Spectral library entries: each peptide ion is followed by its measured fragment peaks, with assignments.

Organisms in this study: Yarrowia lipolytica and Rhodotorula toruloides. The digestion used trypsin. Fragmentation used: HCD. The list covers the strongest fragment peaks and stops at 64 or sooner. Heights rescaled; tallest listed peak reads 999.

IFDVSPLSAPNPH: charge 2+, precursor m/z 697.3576
m/z: 110.071 Int.: 27 "immonium H"
m/z: 120.080 Int.: 140 "immonium F"
m/z: 129.101 Int.: 18
m/z: 136.075 Int.: 41
m/z: 144.077 Int.: 18
m/z: 147.113 Int.: 25
m/z: 156.076 Int.: 19 "y(1)"
m/z: 172.071 Int.: 40
m/z: 173.128 Int.: 18 "internal-LS-28"
m/z: 178.318 Int.: 42
m/z: 187.107 Int.: 46 "internal-VS"
m/z: 201.123 Int.: 33 "internal-LS"
m/z: 226.081 Int.: 26
m/z: 233.164 Int.: 300 "a(2)"
m/z: 243.108 Int.: 54
m/z: 244.165 Int.: 24
m/z: 253.129 Int.: 144 "y(2)"
m/z: 261.160 Int.: 169 "b(2)"
m/z: 263.102 Int.: 60 "internal-FD"
m/z: 282.183 Int.: 23
m/z: 284.123 Int.: 20 "internal-DVS-18"
m/z: 298.175 Int.: 22 "internal-SPL"
m/z: 302.134 Int.: 63 "internal-DVS"
m/z: 362.171 Int.: 48 "internal-FDV"
m/z: 369.213 Int.: 18 "internal-PLSA"
m/z: 373.184 Int.: 19
m/z: 376.186 Int.: 515 "b(3)"
m/z: 397.209 Int.: 19
m/z: 416.720 Int.: 113 "y(8)^2+"
m/z: 418.199 Int.: 23
m/z: 431.193 Int.: 85
m/z: 445.209 Int.: 72
m/z: 447.260 Int.: 123 "a(4)"
m/z: 449.204 Int.: 70 "internal-FDVS"
m/z: 460.236 Int.: 44 "y(9)^2+"
m/z: 463.217 Int.: 56
m/z: 464.226 Int.: 339 "y(4)"
m/z: 475.256 Int.: 73 "b(4)"
m/z: 517.261 Int.: 31
m/z: 520.257 Int.: 27
m/z: 535.265 Int.: 99 "y(5)"
m/z: 544.279 Int.: 49 "b(5)-18"
m/z: 562.288 Int.: 124 "b(5)"
m/z: 577.244 Int.: 24
m/z: 580.309 Int.: 42 "internal-PLSAPN"
m/z: 593.258 Int.: 25
m/z: 596.824 Int.: 24
m/z: 602.843 Int.: 26
m/z: 622.295 Int.: 169 "y(6)"
m/z: 640.816 Int.: 19 "y(12)^2+"
m/z: 661.340 Int.: 19
m/z: 688.359 Int.: 35 "precursor-18^2+"
m/z: 735.379 Int.: 47 "y(7)"
m/z: 814.424 Int.: 20 "y(8)-18"
m/z: 821.367 Int.: 52
m/z: 832.431 Int.: 999 "y(8)"
m/z: 901.451 Int.: 44 "y(9)-18"
m/z: 919.462 Int.: 708 "y(9)"
m/z: 930.495 Int.: 22 "b(9)"
m/z: 1018.532 Int.: 145 "y(10)"
m/z: 1038.508 Int.: 26
m/z: 1039.512 Int.: 27
m/z: 1133.557 Int.: 416 "y(11)"
m/z: 1280.629 Int.: 70 "y(12)"
ID confidence: very high

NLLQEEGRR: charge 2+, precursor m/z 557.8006
m/z: 110.070 Int.: 79
m/z: 112.086 Int.: 55 "immonium R-17"
m/z: 129.101 Int.: 74
m/z: 136.075 Int.: 52
m/z: 145.096 Int.: 47
m/z: 147.112 Int.: 78
m/z: 155.116 Int.: 47
m/z: 175.118 Int.: 351 "y(1)"
m/z: 178.321 Int.: 96
m/z: 183.112 Int.: 76
m/z: 200.138 Int.: 698 "a(2)"
m/z: 223.106 Int.: 438
m/z: 228.133 Int.: 401 "b(2)"
m/z: 230.111 Int.: 80
m/z: 242.149 Int.: 51 "internal-LQ"
m/z: 246.180 Int.: 63
m/z: 251.102 Int.: 129
m/z: 258.143 Int.: 61
m/z: 275.170 Int.: 71
m/z: 322.186 Int.: 104
m/z: 341.217 Int.: 207 "b(3)"
m/z: 379.184 Int.: 51 "y(6)-17^2+"
m/z: 387.696 Int.: 67 "y(6)^2+"
m/z: 388.240 Int.: 135 "y(3)"
m/z: 412.183 Int.: 54
m/z: 425.249 Int.: 81
m/z: 431.252 Int.: 62
m/z: 435.721 Int.: 52 "y(7)-17^2+"
m/z: 444.238 Int.: 222 "y(7)^2+"
m/z: 459.246 Int.: 76
m/z: 462.000 Int.: 60
m/z: 466.240 Int.: 205
m/z: 471.734 Int.: 64
m/z: 479.228 Int.: 77
m/z: 500.255 Int.: 78 "y(4)-17"
m/z: 500.778 Int.: 113 "y(8)^2+"
m/z: 505.768 Int.: 117
m/z: 517.281 Int.: 108 "y(4)"
m/z: 535.234 Int.: 74
m/z: 540.279 Int.: 108
m/z: 548.795 Int.: 176 "precursor-18^2+"
m/z: 549.288 Int.: 999 "precursor-17^2+"
m/z: 598.326 Int.: 55 "b(5)"
m/z: 600.275 Int.: 54
m/z: 629.302 Int.: 169 "y(5)-17"
m/z: 646.324 Int.: 96 "y(5)"
m/z: 657.356 Int.: 186
m/z: 707.335 Int.: 96
m/z: 714.362 Int.: 73
m/z: 740.333 Int.: 55
m/z: 757.358 Int.: 327 "y(6)-17"
m/z: 774.385 Int.: 180 "y(6)"
m/z: 778.375 Int.: 66
m/z: 794.413 Int.: 112
m/z: 801.408 Int.: 140
m/z: 827.432 Int.: 48
m/z: 865.409 Int.: 369
m/z: 869.292 Int.: 54
m/z: 870.442 Int.: 329 "y(7)-17"
m/z: 887.466 Int.: 123 "y(7)"
m/z: 940.484 Int.: 198 "b(8)"
m/z: 942.462 Int.: 81
m/z: 958.497 Int.: 210
m/z: 993.513 Int.: 91
ID confidence: very high